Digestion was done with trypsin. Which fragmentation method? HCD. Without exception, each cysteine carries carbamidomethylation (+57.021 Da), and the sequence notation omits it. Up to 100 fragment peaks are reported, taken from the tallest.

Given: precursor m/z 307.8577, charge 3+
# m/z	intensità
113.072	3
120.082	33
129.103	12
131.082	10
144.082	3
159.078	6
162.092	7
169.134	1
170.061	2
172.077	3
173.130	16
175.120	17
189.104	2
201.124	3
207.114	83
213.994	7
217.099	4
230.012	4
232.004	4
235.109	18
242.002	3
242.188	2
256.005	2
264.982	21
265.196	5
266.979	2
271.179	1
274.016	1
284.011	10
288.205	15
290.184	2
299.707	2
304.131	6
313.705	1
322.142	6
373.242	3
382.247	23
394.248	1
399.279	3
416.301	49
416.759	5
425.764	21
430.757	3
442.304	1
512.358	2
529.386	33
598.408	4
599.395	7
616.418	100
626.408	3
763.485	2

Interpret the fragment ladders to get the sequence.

Precursor at m/z 307.8577 and 3+, hence neutral mass 920.551 Da.

From a start of water plus a proton (19.018), the y ions read from the C-terminal end:
y1 175.120: +156.102 = R
y2 288.205: +113.085 = L/I
y3 416.301: +128.096 = K
y4 529.386: +113.085 = L/I
y5 616.418: +87.032 = S
y6 763.485: +147.067 = F
Last y ion to MH+: 158.07 = a gap that may be A + S, or G + T (this step gives no order)

Result: [158.07]FSLKLR, incomplete where a mass is shown. I and L are not distinguished.

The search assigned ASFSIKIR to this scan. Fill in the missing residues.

158.07 Da is AS, whose residues add up to 158.069.
Whole peptide: calculated 920.544 Da, measured 920.551.

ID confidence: 99%
Assigned peaks: 175.120 -> y1; 288.205 -> y2; 416.301 -> y3; 529.386 -> y4; 265.196 -> y4^2+; 616.418 -> y5; 763.485 -> y6; 382.247 -> y6^2+; 425.764 -> y7^2+; 159.078 -> b2; 271.179 -> y2-NH3; 512.358 -> y4-NH3; 598.408 -> y5-H2O; 599.395 -> y5-NH3; 299.707 -> y5-H2O^2+; 373.242 -> y6-H2O^2+; 416.759 -> y7-H2O^2+; 131.082 -> a2; 173.130 -> internal SI-CO; 201.124 -> internal SI; 207.114 -> internal SF-CO; 217.099 -> internal SF-H2O; 235.109 -> internal SF; 242.188 -> internal IK; 304.131 -> internal SFS-H2O; 322.142 -> internal SFS; 442.304 -> internal SIKI; 120.082 -> imm. F